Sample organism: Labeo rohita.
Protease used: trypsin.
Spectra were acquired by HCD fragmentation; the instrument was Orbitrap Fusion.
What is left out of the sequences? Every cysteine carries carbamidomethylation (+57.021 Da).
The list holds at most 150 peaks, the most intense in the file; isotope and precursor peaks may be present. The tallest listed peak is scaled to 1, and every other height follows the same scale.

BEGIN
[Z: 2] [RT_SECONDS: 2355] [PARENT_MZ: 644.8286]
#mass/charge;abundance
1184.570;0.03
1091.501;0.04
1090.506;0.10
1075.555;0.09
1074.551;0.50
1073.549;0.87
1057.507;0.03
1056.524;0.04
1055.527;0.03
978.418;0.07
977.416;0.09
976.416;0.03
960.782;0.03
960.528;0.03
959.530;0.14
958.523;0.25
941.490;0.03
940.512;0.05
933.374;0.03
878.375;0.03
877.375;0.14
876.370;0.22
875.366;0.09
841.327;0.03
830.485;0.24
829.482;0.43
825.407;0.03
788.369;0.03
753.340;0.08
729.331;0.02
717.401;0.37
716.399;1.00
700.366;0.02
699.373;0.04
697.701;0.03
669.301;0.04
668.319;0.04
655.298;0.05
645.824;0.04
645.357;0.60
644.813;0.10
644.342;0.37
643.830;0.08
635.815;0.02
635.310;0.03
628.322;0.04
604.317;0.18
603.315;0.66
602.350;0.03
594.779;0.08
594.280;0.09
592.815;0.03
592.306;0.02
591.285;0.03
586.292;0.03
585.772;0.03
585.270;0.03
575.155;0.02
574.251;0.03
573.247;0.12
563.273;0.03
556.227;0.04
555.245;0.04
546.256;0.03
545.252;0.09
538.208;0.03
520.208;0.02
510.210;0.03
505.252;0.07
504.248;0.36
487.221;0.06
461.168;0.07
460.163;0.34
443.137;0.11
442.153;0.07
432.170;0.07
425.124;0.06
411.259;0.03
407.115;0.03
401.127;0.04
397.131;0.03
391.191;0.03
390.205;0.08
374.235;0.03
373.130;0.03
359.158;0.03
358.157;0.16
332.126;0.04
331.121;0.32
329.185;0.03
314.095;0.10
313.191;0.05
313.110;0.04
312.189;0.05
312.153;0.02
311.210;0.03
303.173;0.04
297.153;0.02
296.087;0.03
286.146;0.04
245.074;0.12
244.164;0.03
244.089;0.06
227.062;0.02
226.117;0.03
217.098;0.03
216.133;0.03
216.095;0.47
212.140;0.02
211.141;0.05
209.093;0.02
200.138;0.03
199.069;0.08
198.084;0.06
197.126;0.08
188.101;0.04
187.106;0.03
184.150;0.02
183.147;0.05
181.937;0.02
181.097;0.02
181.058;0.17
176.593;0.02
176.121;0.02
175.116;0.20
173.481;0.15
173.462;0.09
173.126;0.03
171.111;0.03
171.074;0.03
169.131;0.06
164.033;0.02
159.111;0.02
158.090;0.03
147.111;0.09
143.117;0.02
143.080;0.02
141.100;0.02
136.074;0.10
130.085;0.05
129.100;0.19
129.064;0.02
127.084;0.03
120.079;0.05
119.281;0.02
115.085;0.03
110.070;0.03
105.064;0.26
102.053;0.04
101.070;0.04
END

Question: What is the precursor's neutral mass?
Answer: The neutral mass is 1287.643 Da, from (m/z − 1.00728) × 2.

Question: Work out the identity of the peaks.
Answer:
| m/z | ion |
|---|---|
| 101.070 | imm. Q |
| 102.053 | imm. E |
| 158.090 | y1-NH3 |
| 175.116 | y1 |
| 176.121 | y1 isotope |
| 188.101 | a2 |
| 198.084 | b2-H2O |
| 199.069 | b2-NH3 |
| 216.095 | b2 |
| 217.098 | b2 isotope |
| 227.062 | int DE-H2O |
| 244.089 | int QD |
| 245.074 | int DE |
| 286.146 | y2-NH3 |
| 303.173 | y2 |
| 313.110 | b3-H2O |
| 314.095 | b3-NH3 |
| 331.121 | b3 |
| 332.126 | b3 isotope |
| 358.157 | int DEI |
| 359.158 | int DEI isotope |
| 373.130 | int QDE |
| 390.205 | y3 |
| 432.170 | a4 |
| 442.153 | b4-H2O |
| 443.137 | b4-NH3 |
| 460.163 | b4 |
| 461.168 | b4 isotope |
| 487.221 | y4-NH3 |
| 504.248 | y4 |
| 505.252 | y4 isotope |
| 545.252 | a5 |
| 546.256 | a5 isotope |
| 573.247 | b5 |
| 574.251 | b5 isotope |
| 586.292 | y5-NH3 |
| 592.306 | y10-H2O 2+ |
| 603.315 | y5 |
| 604.317 | y5 isotope |
| 668.319 | b6-H2O |
| 669.301 | b6-NH3 |
| 699.373 | y6-NH3 |
| 716.399 | y6 |
| 717.401 | y6 isotope |
| 829.482 | y7 |
| 830.485 | y7 isotope |
| 940.512 | y8-H2O |
| 941.490 | y8-NH3 |
| 958.523 | y8 |
| 959.530 | y8 isotope |
| 960.528 | y8 2nd isotope |
| 1056.524 | y9-NH3 |
| 1073.549 | y9 |
| 1074.551 | y9 isotope |
| 1075.555 | y9 2nd isotope |
| 1184.570 | y10-NH3 |

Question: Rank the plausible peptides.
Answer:
  SQDEIIVNSQR (confidence 0.99)

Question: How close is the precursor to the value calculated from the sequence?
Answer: The theoretical value, m/z 644.8282, yields a relative error of +0.6 ppm.

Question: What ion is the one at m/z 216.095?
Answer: m/z 216.095 = b2; the first 2 residues (SQ), charge 1+.